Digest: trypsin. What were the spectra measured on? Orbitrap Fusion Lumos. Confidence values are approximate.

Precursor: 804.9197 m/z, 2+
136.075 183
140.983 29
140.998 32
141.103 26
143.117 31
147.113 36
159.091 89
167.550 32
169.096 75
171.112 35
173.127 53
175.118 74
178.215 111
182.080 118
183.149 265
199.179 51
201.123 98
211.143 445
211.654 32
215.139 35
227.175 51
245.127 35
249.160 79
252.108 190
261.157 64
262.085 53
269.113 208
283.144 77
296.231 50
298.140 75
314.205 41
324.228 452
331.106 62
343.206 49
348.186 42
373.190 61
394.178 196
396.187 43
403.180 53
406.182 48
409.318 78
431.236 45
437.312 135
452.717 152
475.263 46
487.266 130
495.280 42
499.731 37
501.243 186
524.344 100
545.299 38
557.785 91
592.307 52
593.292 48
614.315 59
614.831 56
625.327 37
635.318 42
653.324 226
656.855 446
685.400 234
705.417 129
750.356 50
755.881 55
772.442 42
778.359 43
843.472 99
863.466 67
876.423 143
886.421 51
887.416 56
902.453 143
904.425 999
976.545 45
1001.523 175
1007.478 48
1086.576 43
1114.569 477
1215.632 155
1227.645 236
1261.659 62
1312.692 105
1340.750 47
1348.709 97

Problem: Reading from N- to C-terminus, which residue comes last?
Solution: It is tyrosine (Y).

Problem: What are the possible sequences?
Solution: HNPGGPSSAVPLLLSY
Assignment confidence: near certain, 99%
Not ruled out: none

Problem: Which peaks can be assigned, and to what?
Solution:
immonium Y: 136.075
y(1): 182.080
b(2): 252.108
y(2): 269.113
internal LLS: 314.205
internal PLL: 324.228
b(9)-H2O++: 394.178
internal PGGPS: 396.187
b(9)++: 403.180
b(4): 406.182
internal PLLL: 437.312
b(10)++: 452.717
y(4): 495.280
b(11)++: 501.243
internal PLLLS: 524.344
b(12)++: 557.785
y(6): 705.417
b(10)-H2O: 886.421
b(10)-H2O M+1: 887.416
b(10): 904.425
b(12): 1114.569
b(13): 1227.645

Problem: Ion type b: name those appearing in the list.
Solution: b2, b4, b9, b10, b11, b12 and b13.

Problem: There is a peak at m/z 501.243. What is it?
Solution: m/z 501.243 is labelled b(11)++, which refers to the first 11 residues (HNPGGPSSAVP), charge 2+.